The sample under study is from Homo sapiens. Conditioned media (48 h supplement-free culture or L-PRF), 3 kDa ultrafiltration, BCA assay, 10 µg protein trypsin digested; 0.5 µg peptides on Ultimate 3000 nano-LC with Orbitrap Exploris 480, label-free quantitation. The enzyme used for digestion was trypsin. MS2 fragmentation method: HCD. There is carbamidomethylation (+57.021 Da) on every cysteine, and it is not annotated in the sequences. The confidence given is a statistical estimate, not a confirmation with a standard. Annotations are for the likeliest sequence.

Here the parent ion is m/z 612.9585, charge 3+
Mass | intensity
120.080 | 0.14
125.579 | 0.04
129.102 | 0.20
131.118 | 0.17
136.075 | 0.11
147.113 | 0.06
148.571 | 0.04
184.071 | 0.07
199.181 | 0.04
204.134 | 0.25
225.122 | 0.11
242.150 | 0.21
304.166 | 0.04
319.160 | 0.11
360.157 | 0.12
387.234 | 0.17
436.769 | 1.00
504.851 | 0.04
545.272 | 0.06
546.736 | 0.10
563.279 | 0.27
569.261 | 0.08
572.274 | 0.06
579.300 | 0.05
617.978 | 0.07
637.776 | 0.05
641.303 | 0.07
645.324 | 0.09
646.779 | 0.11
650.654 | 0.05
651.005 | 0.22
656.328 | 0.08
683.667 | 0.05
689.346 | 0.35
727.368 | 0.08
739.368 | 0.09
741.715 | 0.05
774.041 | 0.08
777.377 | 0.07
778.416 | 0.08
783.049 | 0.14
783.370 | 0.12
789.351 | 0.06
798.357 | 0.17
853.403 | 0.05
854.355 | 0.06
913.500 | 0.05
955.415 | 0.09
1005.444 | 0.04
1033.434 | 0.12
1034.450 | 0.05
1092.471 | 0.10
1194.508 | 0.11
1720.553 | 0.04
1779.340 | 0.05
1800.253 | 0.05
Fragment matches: 147.113 y1 +K, 204.134 y2 +G, 319.160 y3 +D, 563.279 y5 +PF, 783.370 y7 +GY, 955.415 y9 +GD, 1092.471 y10 +H, 546.736 y10++, 646.779 y12++ +AE, 798.357 y15++ +FGV, 242.150 b2 +IQ, 129.102 y1-H2O, 545.272 y5-H2O, 637.776 y12-H2O++, 789.351 y15-H2O++, 225.122 b2-NH3, 727.368 b7-H2O, 304.166 internal FGV, 360.157 internal PFD, 120.080 imm F, 136.075 imm Y
Top candidate: IQFGVAEHGDGYPFDGK, probability 0.99
Calculated monoisotopic mass: 1835.8479 Da
Mass error: +3.2 ppm
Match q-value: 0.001
Source protein: Matrix metalloproteinase-9 (MMP9, P14780)
Taxon: Homo sapiens
Termini: one end was not made by the enzyme
Order not fixed by the main ion series: I1-Q2, F3-V5, A6-E7, G9-D10, G11-Y12, P13-F14